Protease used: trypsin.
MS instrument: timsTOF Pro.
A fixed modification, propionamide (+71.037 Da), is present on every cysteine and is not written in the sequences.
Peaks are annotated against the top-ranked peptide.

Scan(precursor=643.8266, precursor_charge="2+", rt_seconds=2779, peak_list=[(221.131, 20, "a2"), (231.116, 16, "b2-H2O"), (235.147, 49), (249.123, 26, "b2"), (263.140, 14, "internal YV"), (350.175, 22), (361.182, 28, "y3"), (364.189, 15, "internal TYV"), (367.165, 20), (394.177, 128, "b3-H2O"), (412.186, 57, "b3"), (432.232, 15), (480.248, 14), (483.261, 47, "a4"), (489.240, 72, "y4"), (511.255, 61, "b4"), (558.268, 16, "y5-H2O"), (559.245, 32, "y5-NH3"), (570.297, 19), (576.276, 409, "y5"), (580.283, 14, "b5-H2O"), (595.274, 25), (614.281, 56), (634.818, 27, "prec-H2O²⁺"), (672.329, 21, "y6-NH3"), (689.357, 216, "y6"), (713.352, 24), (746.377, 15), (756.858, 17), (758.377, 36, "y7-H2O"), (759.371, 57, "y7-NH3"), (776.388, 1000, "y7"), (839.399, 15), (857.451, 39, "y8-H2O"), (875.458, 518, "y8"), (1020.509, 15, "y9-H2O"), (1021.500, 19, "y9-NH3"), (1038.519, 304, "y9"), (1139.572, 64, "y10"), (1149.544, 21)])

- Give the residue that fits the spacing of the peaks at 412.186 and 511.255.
  The step is 99.069; valine (V) has residue mass 99.068 and matches it.

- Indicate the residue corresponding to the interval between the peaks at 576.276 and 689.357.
  The spacing of 113.081 matches leucine or isoleucine (L/I), whose residue mass is 113.084.

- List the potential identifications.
  FTYVSLSQEGR (very high)

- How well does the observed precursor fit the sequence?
  Referenced to the computed m/z of 643.8224, the error is +6.5 ppm.

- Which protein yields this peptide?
  Cytosolic acyl coenzyme A thioester hydrolase (ACOT7, O00154), residues 330 to 340.